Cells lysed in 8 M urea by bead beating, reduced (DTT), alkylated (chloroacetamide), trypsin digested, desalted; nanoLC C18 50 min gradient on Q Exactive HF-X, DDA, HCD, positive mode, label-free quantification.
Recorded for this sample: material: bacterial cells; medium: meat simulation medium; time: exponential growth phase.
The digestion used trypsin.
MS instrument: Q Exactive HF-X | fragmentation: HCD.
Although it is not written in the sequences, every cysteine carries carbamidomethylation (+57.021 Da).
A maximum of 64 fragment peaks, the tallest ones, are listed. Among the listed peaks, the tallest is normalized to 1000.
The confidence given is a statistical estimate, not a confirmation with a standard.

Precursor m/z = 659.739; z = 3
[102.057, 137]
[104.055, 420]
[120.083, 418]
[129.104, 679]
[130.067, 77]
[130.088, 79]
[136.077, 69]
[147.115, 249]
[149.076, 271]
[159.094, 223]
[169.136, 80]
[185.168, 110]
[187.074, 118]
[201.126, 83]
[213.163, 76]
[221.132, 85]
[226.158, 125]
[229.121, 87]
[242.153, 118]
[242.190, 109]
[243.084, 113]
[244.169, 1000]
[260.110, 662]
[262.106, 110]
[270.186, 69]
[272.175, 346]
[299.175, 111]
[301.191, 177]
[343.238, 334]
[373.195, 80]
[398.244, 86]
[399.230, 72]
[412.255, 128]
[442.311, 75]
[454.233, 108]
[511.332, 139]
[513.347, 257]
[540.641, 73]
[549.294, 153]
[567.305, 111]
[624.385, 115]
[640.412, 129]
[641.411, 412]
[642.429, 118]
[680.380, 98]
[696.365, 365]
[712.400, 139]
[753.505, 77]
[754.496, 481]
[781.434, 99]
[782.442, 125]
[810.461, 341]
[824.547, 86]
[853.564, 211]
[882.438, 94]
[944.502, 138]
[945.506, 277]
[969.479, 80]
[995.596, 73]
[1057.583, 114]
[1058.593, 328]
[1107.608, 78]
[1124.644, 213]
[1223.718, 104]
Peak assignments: [(244.17, "y2"), (129.10, "y1-18"), (754.50, "y7"), (641.41, "y6"), (343.24, "y3"), (513.35, "y5"), (147.12, "y1"), (1124.64, "b11"), (853.56, "y8"), (102.06, "immonium E"), (640.41, "b6"), (226.16, "y2-18"), (624.39, "y6-17"), (299.18, "LAN internal"), (242.19, "b2"), (1223.72, "b12"), (398.24, "QAVV internal"), (169.14, "b3-18^2+"), (130.09, "y1-17"), (753.51, "b7"), (442.31, "y4"), (995.60, "b10"), (399.23, "LGLD internal"), (270.19, "AVV internal")]
Proposed sequence: IKLGLDLANGEVLQAVVPK
ID confidence: 99%
Next best: none found
Chemical formula: C90H157N23O26 | Calculated mass: 1976.1670 Da | Matched intensity: 44% | Bonds covered: 12 of 18 | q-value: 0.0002 | From protein: Cupin domain-containing protein (RAK27_03940, A0AAW9JYM2) | Observed mass: 1976.195 Da | Order not fixed by the main ion series: I1-K2, L3-D6, A8-G10
Another precursor seems to contribute: MQIYTLCFLK (2+, m/z 658.85): b2 260.11, b3 373.20, y4 567.31, y6 781.43, y7 944.50